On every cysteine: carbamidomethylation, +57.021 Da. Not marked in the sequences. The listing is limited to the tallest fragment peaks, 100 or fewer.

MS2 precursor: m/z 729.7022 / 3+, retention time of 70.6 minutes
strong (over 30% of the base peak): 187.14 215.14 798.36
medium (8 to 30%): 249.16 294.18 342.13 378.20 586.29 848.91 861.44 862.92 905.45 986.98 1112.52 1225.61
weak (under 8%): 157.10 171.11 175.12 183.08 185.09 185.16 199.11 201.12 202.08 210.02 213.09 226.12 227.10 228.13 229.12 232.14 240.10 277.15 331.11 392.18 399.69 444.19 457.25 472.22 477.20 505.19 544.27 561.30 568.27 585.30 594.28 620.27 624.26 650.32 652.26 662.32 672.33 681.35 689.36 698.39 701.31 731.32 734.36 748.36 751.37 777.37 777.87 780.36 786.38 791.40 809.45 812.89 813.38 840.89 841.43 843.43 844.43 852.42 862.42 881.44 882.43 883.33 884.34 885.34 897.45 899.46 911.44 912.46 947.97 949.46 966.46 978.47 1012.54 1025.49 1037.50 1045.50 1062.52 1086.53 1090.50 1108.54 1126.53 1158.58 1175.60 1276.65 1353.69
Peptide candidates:
  TLYLDNNKISNIPDEYFK | 0.99
Elemental formula: C100H151N23O32; Monoisotopic mass: 2186.0895 Da; Bonds covered: 13 of 17; Protein match: Lumican (LUM, P51884)
Peak annotations:
294.18,y2 +FK
457.25,y3 +Y
586.29,y4 +E
701.31,y5 +D
798.36,y6 +P
399.69,y6^2+
911.44,y7 +I
1025.49,y8 +N
1112.52,y9 +S
1225.61,y10 +I
791.40,y13^2+ +NNK
848.91,y14^2+ +D
905.45,y15^2+ +L
986.98,y16^2+ +Y
215.14,b2 +TL
378.20,b3 +Y
1276.65,b11
277.15,y2-NH3
568.27,y4-H2O
780.36,y6-H2O
978.47,y16-NH3^2+
187.14,a2
185.09,internal PD-CO
201.12,internal IS
202.08,internal SN
213.09,internal PD
228.13,internal NI
229.12,internal LD
342.13,internal PDE
392.18,internal YLD
472.22,internal DNNK
652.26,internal PDEYF

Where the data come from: Organism of origin: Homo sapiens. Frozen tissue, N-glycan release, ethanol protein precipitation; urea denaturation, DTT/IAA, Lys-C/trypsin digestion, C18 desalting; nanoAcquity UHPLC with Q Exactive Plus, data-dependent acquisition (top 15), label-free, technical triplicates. The sample: material: lung tissue; clinical group: adjacent non-malignant lung tissue; method: nanoLC-MS/MS, Q Exactive Plus, data-dependent, label-free. Ions fragmented via HCD.